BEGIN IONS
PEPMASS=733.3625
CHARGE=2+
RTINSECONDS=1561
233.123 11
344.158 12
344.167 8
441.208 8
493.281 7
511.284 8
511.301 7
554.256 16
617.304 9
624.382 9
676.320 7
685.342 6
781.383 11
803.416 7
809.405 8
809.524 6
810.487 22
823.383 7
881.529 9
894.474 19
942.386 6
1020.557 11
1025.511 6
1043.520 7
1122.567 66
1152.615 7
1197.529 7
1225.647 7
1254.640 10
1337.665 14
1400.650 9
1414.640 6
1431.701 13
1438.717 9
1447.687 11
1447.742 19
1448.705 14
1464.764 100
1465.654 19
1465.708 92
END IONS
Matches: {"(+57.02)-TGQPMINLYTDR": "less likely, 35%", "something unlisted": "more likely than not, 65%"}
Precursor neutral mass: 1464.710 Da
Peak identities:
554.26 y4
781.38 y6
894.47 y7
1025.51 y8
1122.57 y9
344.16 b3
441.21 b4
685.34 b6
617.30 y10-NH3^2+
1465.71 precursor

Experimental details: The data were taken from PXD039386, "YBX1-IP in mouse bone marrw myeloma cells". The sample was prepared from Mus musculus. Sample conditions: material: bone marrow myeloma cells; treatment: immunoprecipitation with anti-YBX1 antibody; extract: YBX1 immunoprecipitate, in-gel trypsin digest. Digestion of the proteins employed trypsin. Instrument used: Q Exactive HF. Fragmentation used: CID.